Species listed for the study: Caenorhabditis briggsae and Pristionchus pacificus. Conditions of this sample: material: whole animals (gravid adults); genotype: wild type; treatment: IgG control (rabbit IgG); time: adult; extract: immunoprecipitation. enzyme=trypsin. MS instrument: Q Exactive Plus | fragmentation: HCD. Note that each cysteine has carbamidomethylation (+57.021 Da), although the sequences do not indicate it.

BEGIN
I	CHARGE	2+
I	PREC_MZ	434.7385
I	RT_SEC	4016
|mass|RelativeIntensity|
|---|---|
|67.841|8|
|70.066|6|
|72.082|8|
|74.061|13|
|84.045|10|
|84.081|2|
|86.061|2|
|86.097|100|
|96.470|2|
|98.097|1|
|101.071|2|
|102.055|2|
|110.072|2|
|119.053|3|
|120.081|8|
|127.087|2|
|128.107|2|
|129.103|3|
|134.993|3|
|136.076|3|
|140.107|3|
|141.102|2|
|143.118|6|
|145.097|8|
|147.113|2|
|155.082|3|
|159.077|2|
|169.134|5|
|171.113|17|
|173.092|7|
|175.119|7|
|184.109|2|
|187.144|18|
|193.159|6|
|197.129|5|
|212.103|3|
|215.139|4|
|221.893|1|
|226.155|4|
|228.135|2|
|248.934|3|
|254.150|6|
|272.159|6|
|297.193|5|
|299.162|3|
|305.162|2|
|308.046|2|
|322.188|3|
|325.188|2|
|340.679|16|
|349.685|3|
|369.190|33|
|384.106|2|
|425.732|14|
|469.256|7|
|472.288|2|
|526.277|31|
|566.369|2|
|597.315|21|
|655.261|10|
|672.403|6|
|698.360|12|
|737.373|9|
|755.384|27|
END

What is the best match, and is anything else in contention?
LGTAGFFR (prob. 99%)

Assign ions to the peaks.
y1 +R = 175.119 | y2 +F = 322.188 | y3 +F = 469.256 | y4 +G = 526.277 | y5 +A = 597.315 | y5^2 = 299.162 | y6 +T = 698.360 | y6^2 = 349.685 | y7 +G = 755.384 | b2 +LG = 171.113 | b3 +T = 272.159 | y2-17 = 305.162 | y6-18^2 = 340.679 | y7-18 = 737.373 | y7-18^2 = 369.190 | b3-18 = 254.150 | b4-18 = 325.188 | a2 = 143.118 | precursor-18^2 = 425.732 | int(TA-28) = 145.097 | int(TA-18) = 155.082 | int(GT) = 159.077 | int(TA) = 173.092 | immonium T = 74.061 | immonium L/I = 86.097 | immonium F = 120.081